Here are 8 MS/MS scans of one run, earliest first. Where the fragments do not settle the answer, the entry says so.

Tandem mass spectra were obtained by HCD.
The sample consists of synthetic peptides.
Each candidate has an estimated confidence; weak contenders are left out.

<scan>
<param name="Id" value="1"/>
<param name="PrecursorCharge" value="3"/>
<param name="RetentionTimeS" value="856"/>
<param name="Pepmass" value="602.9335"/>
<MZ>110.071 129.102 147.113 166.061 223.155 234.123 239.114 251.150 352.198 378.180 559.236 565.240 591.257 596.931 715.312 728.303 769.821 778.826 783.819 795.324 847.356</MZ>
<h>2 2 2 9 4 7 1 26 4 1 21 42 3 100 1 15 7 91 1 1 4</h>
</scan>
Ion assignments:
110.071,imm H
129.102,y1-18
147.113,y1
223.155,a2
239.114,internal HT
251.150,b2
352.198,b3
378.180,y3
565.240,y14^3
596.931,precursor-18^3
715.312,b12^2
728.303,y12^2
769.821,y13-18^2
778.826,y13^2
795.324,b13^2
847.356,y14^2
Assignment: IHTGERPYEC[Carbamidomethyl]GEC[Carbamidomethyl]AK [90%]
Residues the ladder does not order: G4-E12

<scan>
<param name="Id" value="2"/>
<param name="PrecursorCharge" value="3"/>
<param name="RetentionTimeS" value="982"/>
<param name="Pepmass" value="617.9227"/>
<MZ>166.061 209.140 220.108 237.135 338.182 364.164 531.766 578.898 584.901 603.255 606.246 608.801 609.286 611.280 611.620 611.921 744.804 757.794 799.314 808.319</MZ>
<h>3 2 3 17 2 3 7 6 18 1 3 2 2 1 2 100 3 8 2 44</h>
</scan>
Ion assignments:
209.140,a2
237.135,b2
338.182,b3
364.164,y3
584.901,y14^3
611.921,precursor-18^3
744.804,b12^2
757.794,y12^2
799.314,y13-18^2
808.319,y13^2
Assignment: VHTGERPFEC[Carbamidomethyl]C[Carbamidomethyl]DC[Carbamidomethyl]GK [60%]

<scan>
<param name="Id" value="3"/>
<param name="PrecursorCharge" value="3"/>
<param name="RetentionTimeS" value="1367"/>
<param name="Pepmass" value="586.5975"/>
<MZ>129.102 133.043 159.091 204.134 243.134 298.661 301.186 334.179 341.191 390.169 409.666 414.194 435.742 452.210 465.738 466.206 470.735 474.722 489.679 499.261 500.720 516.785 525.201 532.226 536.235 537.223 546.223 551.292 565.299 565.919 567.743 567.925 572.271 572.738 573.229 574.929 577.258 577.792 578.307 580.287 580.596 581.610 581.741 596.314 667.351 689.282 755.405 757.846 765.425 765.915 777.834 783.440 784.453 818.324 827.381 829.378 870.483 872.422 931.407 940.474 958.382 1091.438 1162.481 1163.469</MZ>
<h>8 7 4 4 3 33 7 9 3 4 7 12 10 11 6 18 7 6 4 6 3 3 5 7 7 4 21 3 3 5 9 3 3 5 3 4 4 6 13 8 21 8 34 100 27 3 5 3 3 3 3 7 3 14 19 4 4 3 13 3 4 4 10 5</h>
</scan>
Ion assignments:
129.102,y1-18
133.043,imm C(cam)
159.091,imm W
204.134,y2
243.134,internal EL
298.661,y6^2
334.179,y7^2
341.191,y3
409.666,b6^2
414.194,y8^2
466.206,b7^2
470.735,y9^2
499.261,y5
546.223,b8^2
572.738,b9-18^2
573.229,b9-17^2
578.307,y6-18
580.596,precursor-18^3
581.741,b9^2
596.314,y6
667.351,y7
689.282,b5
757.846,y13^2
777.834,b13^2
818.324,b6
827.381,y8
931.407,b7
940.474,y9
1091.438,b8
1162.481,b9
Assignment: GWRC[Carbamidomethyl]EELC[Carbamidomethyl]APGTHGK [99%]
Residues the ladder does not order: G1-W2, R3-E5, G11-T12, G14-K15

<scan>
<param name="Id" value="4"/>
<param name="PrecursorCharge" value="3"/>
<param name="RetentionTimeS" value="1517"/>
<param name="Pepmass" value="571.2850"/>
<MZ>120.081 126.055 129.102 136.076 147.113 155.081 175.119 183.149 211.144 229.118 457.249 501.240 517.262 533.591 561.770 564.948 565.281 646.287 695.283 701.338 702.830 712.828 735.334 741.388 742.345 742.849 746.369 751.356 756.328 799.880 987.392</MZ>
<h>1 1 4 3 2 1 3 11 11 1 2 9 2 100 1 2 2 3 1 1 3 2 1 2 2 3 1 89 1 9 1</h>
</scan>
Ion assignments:
175.119,y1
183.149,a2
211.144,b2
501.240,y13^3
533.591,y14^3
565.281,precursor-18^3
646.287,y11^2
702.830,y12^2
742.345,y13-18^2
742.849,y13-17^2
751.356,y13^2
799.880,y14^2
Assignment: IPPLGERQSESMPDR [90%]
Residues the ladder does not order: G5-D14

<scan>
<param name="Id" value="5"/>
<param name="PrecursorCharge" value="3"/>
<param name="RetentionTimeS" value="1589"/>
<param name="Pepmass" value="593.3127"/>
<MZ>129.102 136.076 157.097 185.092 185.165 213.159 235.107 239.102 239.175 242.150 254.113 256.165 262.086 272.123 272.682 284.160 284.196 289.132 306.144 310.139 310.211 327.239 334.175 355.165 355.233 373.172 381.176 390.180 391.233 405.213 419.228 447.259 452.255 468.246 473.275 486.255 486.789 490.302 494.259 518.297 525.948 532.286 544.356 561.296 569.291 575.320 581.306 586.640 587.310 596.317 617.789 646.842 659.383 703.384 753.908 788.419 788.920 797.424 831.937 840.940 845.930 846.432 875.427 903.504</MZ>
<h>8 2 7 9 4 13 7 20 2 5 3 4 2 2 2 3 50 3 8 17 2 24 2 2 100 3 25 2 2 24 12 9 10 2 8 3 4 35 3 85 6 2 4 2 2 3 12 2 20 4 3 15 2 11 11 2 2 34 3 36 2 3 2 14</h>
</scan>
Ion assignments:
157.097,a2
185.092,b2
254.113,b3-18
272.123,b3
272.682,y4^2
355.165,b4-18
373.172,b4
390.180,internal TC[Carbamidomethyl]K
452.255,y7^2
468.246,b5-18
486.255,b5
544.356,y4
569.291,b6-18
596.317,y9^2
617.789,b11^2
646.842,y10^2
659.383,y5
703.384,y11^2
753.908,y12^2
788.419,y13-18^2
788.920,y13-18^2 13C
797.424,y13^2
831.937,y14-18^2
840.940,y14^2
875.427,b8
903.504,y7
Assignment: PSSTLTC[Carbamidomethyl]KPFDLKQR [99%]
Residues the ladder does not order: C7-K8, P9-F10, L12-R15

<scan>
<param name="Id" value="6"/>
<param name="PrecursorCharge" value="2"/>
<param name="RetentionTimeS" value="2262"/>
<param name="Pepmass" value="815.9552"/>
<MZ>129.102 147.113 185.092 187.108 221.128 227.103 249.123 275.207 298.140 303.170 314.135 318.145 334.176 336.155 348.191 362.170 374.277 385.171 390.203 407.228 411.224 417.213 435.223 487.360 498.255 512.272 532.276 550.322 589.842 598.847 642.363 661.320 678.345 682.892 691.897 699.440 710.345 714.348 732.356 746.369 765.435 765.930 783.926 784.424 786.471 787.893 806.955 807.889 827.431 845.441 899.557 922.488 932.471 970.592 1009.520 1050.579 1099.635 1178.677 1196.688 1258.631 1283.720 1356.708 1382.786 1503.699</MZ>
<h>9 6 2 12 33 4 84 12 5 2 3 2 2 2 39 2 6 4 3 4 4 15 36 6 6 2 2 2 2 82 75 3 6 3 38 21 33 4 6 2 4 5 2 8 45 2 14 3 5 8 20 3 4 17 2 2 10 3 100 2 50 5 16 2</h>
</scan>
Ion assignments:
129.102,y1-18
147.113,y1
185.092,internal SP
187.108,internal VS
221.128,a2
227.103,internal PE
249.123,b2
275.207,y2
298.140,internal PEA
314.135,internal SPE
334.176,internal FVS
348.191,b3
374.277,y3
385.171,internal SPEA
407.228,a4
411.224,internal PEAI
417.213,b4-18
435.223,b4
487.360,y4
498.255,internal PEAIS
532.276,b5
550.322,y10^2
589.842,y11-18^2
598.847,y11^2
642.363,y12^2
661.320,b6
682.892,y13-18^2
691.897,y13^2
699.440,y6
714.348,b7-18
732.356,b7
765.435,y14^2
765.930,y14^2 13C
786.471,y7
806.955,precursor-18^2
827.431,b8-18
845.441,b8
899.557,y8
932.471,b9
970.592,y9
1099.635,y10
1178.677,y11-18
1196.688,y11
1283.720,y12
1356.708,b13
1382.786,y13
Assignment: TFVSPEAISPDLVKK [99%]
Residues the ladder does not order: P10-D11

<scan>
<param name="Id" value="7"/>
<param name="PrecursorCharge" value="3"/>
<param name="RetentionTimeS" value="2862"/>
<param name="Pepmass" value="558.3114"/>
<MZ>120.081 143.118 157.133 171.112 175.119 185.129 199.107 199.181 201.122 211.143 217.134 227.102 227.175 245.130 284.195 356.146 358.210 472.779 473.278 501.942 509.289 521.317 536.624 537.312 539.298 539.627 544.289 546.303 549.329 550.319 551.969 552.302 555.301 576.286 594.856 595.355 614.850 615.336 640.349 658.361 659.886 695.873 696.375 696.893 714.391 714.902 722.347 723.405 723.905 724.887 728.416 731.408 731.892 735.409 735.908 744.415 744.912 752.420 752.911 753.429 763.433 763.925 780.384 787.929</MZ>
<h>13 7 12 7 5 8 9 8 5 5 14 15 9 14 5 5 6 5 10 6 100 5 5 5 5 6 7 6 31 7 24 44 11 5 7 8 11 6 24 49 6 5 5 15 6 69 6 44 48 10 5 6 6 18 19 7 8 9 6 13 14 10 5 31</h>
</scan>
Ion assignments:
120.081,imm F
175.119,y1
217.134,a2
245.130,b2
358.210,b3
509.289,y14^3
549.329,y10^2
552.302,precursor-18^3
576.286,b5
614.850,y11^2
658.361,y12^2
714.902,y13^2
763.433,y14^2
Assignment: FPLSMPLGARDLISR [90%]
Residues the ladder does not order: P6-S14

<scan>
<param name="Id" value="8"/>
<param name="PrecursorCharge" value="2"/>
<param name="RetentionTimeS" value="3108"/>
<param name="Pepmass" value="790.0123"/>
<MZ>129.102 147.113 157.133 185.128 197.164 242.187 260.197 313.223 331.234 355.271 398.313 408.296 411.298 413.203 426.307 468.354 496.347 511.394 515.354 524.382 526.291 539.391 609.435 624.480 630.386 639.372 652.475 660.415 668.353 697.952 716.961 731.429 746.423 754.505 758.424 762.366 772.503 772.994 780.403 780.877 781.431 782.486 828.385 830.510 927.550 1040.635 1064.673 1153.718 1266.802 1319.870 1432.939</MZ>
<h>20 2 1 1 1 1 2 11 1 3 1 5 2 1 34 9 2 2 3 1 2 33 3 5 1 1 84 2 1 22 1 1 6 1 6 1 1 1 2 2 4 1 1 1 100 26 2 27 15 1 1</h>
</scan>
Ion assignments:
129.102,y1-18
147.113,y1
157.133,a2
185.128,b2
242.187,y2-18
260.197,y2
313.223,b3
331.234,y3
355.271,internal LKI
398.313,a4
408.296,b4-18
413.203,internal PVTD
426.307,b4
468.354,internal LKIL
511.394,a5
515.354,y5
526.291,internal PVTDL
539.391,b5
624.480,a6
630.386,y6
652.475,b6
660.415,b13^2
697.952,y13^2
716.961,b14^2
731.429,y7
927.550,y9
1040.635,y10
1064.673,b10
1153.718,y11
1266.802,y12
Assignment: ALKILIPVTDLAAIK [99%]
Residues the ladder does not order: A1-L2, P7-V8, L11-A12